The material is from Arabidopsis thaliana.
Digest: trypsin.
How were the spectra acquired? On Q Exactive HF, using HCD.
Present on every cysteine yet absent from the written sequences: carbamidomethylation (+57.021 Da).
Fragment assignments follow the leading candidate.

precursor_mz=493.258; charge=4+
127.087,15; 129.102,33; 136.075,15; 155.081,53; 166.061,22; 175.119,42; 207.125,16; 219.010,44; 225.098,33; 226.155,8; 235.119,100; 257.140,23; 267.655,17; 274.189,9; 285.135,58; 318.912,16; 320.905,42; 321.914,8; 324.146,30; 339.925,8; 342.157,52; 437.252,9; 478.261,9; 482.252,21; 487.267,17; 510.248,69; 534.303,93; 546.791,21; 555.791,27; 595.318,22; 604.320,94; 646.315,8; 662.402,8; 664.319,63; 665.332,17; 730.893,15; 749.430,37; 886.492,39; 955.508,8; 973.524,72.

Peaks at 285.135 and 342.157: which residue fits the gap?
A gap of 57.022 fits glycine (G), residue mass 57.021.

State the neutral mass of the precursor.
The neutral mass is 1969.003 Da, from (m/z − 1.00728) × 4.

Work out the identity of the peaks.
y1	175.119
y2	274.189
y3	437.252
y4	534.303
y4(2+)	267.655
y5	662.402
y6	749.430
y7	886.492
y8	973.524
y8(2+)	487.267
y9(2+)	555.791
y10(2+)	604.320
y13(2+)	730.893
b2	285.135
b3	342.157
b5	510.248
b7	664.319
y8-H2O	955.508
y8-H2O(2+)	478.261
y9-H2O(2+)	546.791
y10-H2O(2+)	595.318
b3-H2O	324.146
b7-H2O	646.315
a2	257.140
a5	482.252
GP-CO internal	127.087
GP internal	155.081
PH-CO internal	207.125
HS internal	225.098
KP internal	226.155
PH internal	235.119
imm(Y)	136.075

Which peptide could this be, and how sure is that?
* HFGPAPGVPHSHSKPYVR (prob. 0.99)

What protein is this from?
Large ribosomal subunit protein eL18y (RPL18B, P42791), residues 150 to 167; number of other genes with the same peptide: 1.

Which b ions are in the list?
b2, b3, b5 and b7.